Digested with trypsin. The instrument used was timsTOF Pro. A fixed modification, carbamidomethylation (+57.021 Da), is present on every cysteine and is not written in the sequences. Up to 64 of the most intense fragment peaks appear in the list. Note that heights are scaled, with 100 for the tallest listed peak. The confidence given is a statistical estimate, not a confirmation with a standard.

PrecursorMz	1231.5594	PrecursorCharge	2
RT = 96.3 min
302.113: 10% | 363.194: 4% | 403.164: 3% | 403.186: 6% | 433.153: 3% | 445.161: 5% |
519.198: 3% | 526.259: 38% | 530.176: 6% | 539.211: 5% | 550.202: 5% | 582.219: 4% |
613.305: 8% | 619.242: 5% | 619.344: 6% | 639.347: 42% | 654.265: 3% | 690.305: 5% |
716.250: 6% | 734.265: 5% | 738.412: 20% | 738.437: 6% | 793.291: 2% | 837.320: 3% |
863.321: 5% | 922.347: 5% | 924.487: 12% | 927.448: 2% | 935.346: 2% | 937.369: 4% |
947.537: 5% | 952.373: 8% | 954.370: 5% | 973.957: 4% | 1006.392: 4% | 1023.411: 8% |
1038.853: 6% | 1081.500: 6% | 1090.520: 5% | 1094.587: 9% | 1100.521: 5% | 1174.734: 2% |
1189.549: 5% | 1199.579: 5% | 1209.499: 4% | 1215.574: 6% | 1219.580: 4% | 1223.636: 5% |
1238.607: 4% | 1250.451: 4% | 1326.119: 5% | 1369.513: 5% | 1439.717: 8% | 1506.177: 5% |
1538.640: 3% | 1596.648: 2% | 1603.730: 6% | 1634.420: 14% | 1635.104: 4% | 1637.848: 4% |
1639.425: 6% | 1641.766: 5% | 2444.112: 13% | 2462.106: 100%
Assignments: 2462.106 -> parent, 639.347 -> y5, 526.259 -> y4, 738.412 -> y6, 924.487 -> y7, 302.113 -> b2, 1094.587 -> y9, 1439.717 -> y12, 1023.411 -> b9, 952.373 -> b8, 716.250 -> b6-H2O, 619.242 -> b5, 734.265 -> b6, 863.321 -> b7-H2O, 363.194 -> y3, 1538.640 -> b14, 403.164 -> b3
Peptide call: DWTDTDFAADETGLWVIYSTR (99%)
Modifications: none
Chemical formula: C111H156N26O38
Calculated mass: 2461.1074 Da
Precursor mass error: -1.3 ppm
Bonds covered: 12 of 20
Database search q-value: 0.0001
Precursor neutral mass: 2461.104 Da